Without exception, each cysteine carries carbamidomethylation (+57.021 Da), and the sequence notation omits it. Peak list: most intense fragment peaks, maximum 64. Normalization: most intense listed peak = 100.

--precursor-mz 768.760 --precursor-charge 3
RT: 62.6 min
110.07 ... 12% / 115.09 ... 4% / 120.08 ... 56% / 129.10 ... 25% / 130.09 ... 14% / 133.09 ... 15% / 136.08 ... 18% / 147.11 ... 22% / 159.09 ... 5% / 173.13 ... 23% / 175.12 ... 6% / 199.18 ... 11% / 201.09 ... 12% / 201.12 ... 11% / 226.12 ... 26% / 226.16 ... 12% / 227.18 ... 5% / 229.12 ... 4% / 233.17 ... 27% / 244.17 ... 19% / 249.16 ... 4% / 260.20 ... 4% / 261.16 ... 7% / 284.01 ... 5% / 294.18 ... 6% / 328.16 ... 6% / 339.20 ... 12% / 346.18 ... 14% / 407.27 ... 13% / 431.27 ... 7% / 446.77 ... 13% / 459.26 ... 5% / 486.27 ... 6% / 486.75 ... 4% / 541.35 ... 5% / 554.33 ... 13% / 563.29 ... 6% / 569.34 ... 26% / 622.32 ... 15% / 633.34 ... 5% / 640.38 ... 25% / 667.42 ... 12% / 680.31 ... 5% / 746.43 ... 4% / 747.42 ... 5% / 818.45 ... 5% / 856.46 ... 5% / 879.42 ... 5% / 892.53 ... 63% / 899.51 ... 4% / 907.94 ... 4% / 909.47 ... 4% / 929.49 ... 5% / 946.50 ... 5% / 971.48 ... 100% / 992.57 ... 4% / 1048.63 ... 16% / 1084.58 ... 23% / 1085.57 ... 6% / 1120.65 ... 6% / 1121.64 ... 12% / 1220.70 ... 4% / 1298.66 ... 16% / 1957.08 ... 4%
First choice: RELGLAESDIVDIPQLFFLK picked at isotope +1
Confidence: probable
Theoretical neutral mass: 2302.2573 Da | Protein: Protein-arginine deiminase type-1 (PADI1, Q9ULC6) | Protein's organism: Homo sapiens | Stretches of unproven order: R1-L5, E7-S8, P14-Q15
Fragment assignments:
- 120.08: imm F
- 129.10: y1-18
- 130.09: y1-17
- 147.11: y1
- 201.09: int AE
- 201.12: int DI-28
- 226.12: int PQ
- 229.12: int DI
- 233.17: int LF-28
- 260.20: y2
- 261.16: int LF
- 339.20: int IPQ
- 407.27: y3
- 446.77: y7^2+
- 486.27: int PQLF
- 541.35: a5
- 554.33: y4
- 569.34: b5
- 633.34: int PQLFF
- 640.38: b6
- 667.42: y5
- 746.43: int PQLFFL
- 856.46: b8
- 892.53: y7
- 971.48: b9
- 1084.58: b10
- 1120.65: y9
- 1121.64: y9 isotope
- 1298.66: b12

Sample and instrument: The analysed material came from Homo sapiens. Enzymatic digestion was performed using trypsin. MS2 fragmentation method: HCD.